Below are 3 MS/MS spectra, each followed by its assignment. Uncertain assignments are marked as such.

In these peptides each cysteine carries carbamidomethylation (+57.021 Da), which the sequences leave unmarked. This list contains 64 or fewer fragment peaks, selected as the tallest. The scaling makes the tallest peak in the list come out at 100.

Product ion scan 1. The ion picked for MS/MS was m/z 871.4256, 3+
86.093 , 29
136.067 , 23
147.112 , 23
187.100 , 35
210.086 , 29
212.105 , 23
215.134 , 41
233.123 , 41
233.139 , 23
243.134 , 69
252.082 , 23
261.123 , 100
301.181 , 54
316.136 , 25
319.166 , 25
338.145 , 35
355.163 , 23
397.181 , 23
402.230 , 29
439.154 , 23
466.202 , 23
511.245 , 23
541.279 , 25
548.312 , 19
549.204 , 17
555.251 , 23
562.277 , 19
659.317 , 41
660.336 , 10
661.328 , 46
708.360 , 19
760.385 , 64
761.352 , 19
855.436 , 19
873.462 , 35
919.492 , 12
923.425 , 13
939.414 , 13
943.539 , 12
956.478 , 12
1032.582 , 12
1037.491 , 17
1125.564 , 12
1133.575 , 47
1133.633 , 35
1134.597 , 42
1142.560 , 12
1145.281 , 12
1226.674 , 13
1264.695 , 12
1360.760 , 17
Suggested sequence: IELS[+79.9663]SAQQTDVNLPYITADATGPK
Confidence in the match: 40%
Close rivals: IELSS[+79.9663]AQQTDVNLPYITADATGPK (40%); IELSSAQQT[+79.9663]DVNLPYITADATGPK (10%)
Source protein: Chaperone protein DnaK (dnaK, P0A6Z0)
Position in protein: 271-294
Observed mass: 2611.255 Da
Annotated peaks, assuming the first:
imm(L/I) 86.09
y_1 147.11
a_2 215.13
b_2 243.13
y_3 301.18
y_4 402.23
internal LS[+79.9663]SA 439.15
y_8 760.39
y_9-H2O 855.44
y_9 873.46
y_11 1133.58

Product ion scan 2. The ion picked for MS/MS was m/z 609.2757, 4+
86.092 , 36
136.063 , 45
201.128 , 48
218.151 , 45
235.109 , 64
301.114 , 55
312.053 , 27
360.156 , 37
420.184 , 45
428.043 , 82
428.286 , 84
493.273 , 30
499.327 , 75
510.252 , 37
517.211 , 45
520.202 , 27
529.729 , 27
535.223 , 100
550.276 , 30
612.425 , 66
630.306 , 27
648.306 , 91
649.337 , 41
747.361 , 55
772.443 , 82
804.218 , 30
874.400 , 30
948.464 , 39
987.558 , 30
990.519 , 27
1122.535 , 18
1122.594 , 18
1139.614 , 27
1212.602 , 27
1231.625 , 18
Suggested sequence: YAGQDIVSNASCT[+79.9663]TNCLAPLAK
Confidence in the match: 35%
Close rivals: YAGQDIVSNAS[+79.9663]CTTNCLAPLAK (30%); YAGQDIVS[+79.9663]NASCTTNCLAPLAK (15%); YAGQDIVSNASCTT[+79.9663]NCLAPLAK (10%)
Source protein: Glyceraldehyde-3-phosphate dehydrogenase A (gapA, P0A9B4)
Position in protein: 139-160
Observed mass: 2433.074 Da
Annotated peaks, assuming the first:
y_2-NH3 201.13
y_2 218.15
b_2 235.11
internal GQD 301.11
internal SNAS 360.16
b_4 420.18
y_4 428.29
y_5 499.33
b_5-H2O 517.21
b_5 535.22
b_6 648.31
b_7 747.36
y_7 772.44
b_9 948.46

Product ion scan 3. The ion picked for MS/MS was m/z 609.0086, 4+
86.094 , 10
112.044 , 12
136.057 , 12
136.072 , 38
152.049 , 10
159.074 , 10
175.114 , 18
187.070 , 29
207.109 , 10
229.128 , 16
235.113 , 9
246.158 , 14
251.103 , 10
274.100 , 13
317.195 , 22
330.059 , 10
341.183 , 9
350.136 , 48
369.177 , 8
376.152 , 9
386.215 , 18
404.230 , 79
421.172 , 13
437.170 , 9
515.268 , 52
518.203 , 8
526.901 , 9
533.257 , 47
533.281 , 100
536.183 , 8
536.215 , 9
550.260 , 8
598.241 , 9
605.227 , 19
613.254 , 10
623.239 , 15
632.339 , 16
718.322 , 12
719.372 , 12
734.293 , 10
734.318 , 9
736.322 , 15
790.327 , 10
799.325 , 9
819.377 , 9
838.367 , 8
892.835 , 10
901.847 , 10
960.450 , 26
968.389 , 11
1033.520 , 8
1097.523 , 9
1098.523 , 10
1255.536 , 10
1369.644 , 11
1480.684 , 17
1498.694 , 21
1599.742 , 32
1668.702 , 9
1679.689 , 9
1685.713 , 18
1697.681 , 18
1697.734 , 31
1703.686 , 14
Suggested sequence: ADYADSLTENGTHGS[+79.9663]DSVESAAR
Confidence in the match: 90%
Close rivals: none
Elemental formula: C94H146N29O45P
Theoretical neutral mass: 2431.9765 Da
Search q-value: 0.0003
Source protein: Nucleoside diphosphate kinase (ndk, P0A764)
Position in protein: 105-127
Observed mass: 2432.005 Da
Order taken from the database: A1-D2, D5-S6, T8-E9, N10-T12, H13-D16, V18-E19, A22-R23
Annotated peaks:
imm(L/I) 86.09
a_2 159.07
b_2 187.07
y_2-NH3 229.13
y_2 246.16
y_3 317.20
b_3 350.14
y_4-H2O 386.22
y_4 404.23
b_4 421.17
internal YADS 437.17
y_11^2+ 598.24
b_6-H2O 605.23
b_6 623.24
y_6 632.34
y_7 719.37
y_14^2+ 734.29
b_7 736.32
b_17-NH3^2+ 892.84
y_10-H3PO4 960.45
y_16-H2O 1679.69
y_16 1697.68
b_17-H3PO4 1703.69

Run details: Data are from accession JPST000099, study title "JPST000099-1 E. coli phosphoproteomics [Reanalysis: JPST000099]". Organism of origin: Escherichia coli. Proteins were cut into peptides with trypsin. Acquired on TripleTOF 5600.